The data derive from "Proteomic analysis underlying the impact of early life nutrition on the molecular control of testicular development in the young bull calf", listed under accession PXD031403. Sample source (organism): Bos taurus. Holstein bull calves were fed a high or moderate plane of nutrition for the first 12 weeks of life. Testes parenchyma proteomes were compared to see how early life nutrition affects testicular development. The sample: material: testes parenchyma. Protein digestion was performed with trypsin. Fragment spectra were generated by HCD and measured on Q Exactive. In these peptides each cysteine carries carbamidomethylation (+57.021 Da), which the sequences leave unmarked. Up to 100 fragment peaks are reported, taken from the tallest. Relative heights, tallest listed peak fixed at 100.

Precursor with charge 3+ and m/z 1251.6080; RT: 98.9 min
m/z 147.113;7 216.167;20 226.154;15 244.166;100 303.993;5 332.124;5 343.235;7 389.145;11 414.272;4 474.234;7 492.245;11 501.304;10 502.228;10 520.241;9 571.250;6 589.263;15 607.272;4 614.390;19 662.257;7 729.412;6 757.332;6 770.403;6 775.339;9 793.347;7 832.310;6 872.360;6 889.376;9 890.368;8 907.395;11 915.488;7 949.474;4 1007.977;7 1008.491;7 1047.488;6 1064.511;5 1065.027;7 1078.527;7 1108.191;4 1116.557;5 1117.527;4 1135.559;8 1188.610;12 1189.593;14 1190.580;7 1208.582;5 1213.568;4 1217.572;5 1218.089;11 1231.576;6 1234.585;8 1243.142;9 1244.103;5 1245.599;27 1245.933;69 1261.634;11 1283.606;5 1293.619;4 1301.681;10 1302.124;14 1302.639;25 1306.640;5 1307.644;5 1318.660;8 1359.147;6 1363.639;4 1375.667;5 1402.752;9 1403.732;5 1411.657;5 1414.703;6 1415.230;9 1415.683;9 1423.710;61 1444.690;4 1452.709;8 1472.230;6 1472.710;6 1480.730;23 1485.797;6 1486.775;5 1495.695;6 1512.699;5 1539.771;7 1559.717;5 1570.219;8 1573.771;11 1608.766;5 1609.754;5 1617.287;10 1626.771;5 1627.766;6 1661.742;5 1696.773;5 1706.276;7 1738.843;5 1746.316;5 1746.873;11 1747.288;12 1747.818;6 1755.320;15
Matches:
1) EGYGLSWNPNLSGHLLSASDDHTICLWDISAVPK, high, 99%
Chemical formula: C167H250N44O53S
Precursor mass error: +2.2 ppm
Cleavages seen: 23 of 33
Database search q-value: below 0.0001
Taxon: Bos taurus
Residues the ladder does not order: G2-L5, P9-L11, S17-D21, C25-L26
Ions assigned: {"147.11": "y1", "226.15": "y2-H2O", "244.17": "y2", "332.12": "b3-H2O", "343.24": "y3", "389.15": "b4-H2O", "414.27": "y4", "492.25": "a5", "501.30": "y5", "502.23": "b5-H2O", "520.24": "b5", "589.26": "b6-H2O", "607.27": "b6", "614.39": "y6", "729.41": "y7", "770.40": "y13^2+", "775.34": "b7-H2O", "793.35": "b7", "889.38": "b8-H2O", "890.37": "b8-NH3", "907.40": "b8", "915.49": "y8", "1007.98": "y18^2+", "1064.51": "y19^2+", "1188.61": "y10", "1189.59": "y21^2+", "1208.58": "y33^3+", "1213.57": "b11-H2O", "1217.57": "b23-H2O^2+", "1218.09": "y22^2+", "1231.58": "b11", "1245.60": "p-H2O^3+", "1245.93": "p-NH3^3+", "1261.63": "y23^2+", "1301.68": "y11", "1402.75": "y12", "1414.70": "y26-H2O^2+", "1423.71": "y26^2+", "1472.23": "y27-NH3^2+", "1480.73": "y27^2+", "1512.70": "b14", "1570.22": "b28^2+", "1573.77": "y28^2+", "1608.77": "b15-NH3", "1617.29": "y29^2+", "1626.77": "b29^2+", "1661.74": "b30-NH3^2+", "1696.77": "b31-H2O^2+", "1738.84": "b16", "1746.32": "b32-H2O^2+", "1755.32": "b32^2+"}